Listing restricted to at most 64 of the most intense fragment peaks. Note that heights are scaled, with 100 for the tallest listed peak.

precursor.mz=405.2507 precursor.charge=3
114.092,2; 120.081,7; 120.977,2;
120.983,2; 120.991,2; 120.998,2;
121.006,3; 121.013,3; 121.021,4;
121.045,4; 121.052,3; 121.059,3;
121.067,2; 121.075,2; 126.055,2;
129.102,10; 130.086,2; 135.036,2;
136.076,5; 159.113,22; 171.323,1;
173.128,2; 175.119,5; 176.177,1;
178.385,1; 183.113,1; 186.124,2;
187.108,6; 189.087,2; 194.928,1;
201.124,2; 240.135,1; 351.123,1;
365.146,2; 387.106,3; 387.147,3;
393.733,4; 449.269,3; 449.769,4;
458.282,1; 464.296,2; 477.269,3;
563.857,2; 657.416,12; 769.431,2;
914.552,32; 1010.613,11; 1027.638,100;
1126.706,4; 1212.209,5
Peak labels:
175.119: y1
657.416: y5
393.733: y6++
914.552: y7
1027.638: y8
1126.706: y9
563.857: y9++
187.108: b2
769.431: y6-NH3
449.269: y7-NH3++
1010.613: y8-NH3
159.113: a2
Leading candidate: SVIKEVRINR (0.99)
Formula: C52H96N18O15; Share of listed intensity explained: 66%; Bonds covered: 6 of 9; Source protein: von Willebrand factor A domain-containing protein 5A (VWA5A, O00534); Residues whose order the peaks leave open: V6-N9

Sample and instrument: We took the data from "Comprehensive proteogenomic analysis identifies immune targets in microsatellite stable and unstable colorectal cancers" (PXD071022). Sample: Homo sapiens. The sample: material: primary tumor tissue (colon); clinical group: colorectal adenocarcinoma; extract: HLA class I peptides (W6/32 immunoprecipitation). No protease was added before measurement. Acquisition was done on Orbitrap Ascend.